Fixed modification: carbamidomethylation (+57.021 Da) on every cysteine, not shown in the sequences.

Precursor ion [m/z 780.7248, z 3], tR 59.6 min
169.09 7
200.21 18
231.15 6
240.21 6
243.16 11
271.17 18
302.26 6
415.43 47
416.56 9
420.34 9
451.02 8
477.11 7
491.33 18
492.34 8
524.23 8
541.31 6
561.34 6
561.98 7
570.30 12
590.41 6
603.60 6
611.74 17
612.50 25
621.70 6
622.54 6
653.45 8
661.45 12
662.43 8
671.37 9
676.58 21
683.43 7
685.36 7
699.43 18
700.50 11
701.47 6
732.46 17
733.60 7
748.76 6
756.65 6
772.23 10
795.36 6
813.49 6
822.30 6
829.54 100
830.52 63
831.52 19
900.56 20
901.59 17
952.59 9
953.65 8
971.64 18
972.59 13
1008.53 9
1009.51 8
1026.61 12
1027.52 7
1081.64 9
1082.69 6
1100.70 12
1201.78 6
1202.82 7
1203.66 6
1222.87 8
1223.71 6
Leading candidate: AGAAPTTEPETLTEAAPAAVAGSEK
ID confidence: almost certain
Mods: none
Monoisotopic mass: 2339.1492 Da
Mass error: +1.4 ppm
Intensity explained: 61%
Cleavages seen: 14 of 24
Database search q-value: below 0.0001
Protein: Myosin light chain 2, putative (TGME49_297470, S8FBF7)
Location: 212-236
Organism: Toxoplasma gondii
Observed mass: 2339.153 Da
Interpreted peaks:
m/z 200.21: b3
m/z 271.17: b4
m/z 415.43: y9++
m/z 420.34: y4
m/z 451.02: y10++
m/z 491.33: y5
m/z 492.34: y5 13C
m/z 561.34: b12-H2O++
m/z 570.30: b7 or b12++
m/z 590.41: y6
m/z 661.45: y7
m/z 676.58: b14-H2O++
m/z 685.36: b14++
m/z 699.43: b8
m/z 732.46: y8
m/z 733.60: y8 13C
m/z 756.65: b16++
m/z 829.54: y9
m/z 830.52: y9 13C
m/z 900.56: y10
m/z 971.64: y11
m/z 972.59: y11 13C
m/z 1008.53: b11-H2O
m/z 1026.61: b11
m/z 1027.52: b11 13C
m/z 1100.70: y12
m/z 1201.78: y13

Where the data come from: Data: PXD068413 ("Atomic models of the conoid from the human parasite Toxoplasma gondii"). The sample is from Toxoplasma gondii. Cryo-EM structures of the Toxoplasma gondii conoid complexes were determined and conoid proteins identified. Proteomics of isolated conoid preparations (gel-separated, pooled sections) supported protein identification; a single run is deposited. The peptides result from digestion with trypsin. Spectrometer: Orbitrap Eclipse. The fragment scans are low resolution (about ±0.5 m/z).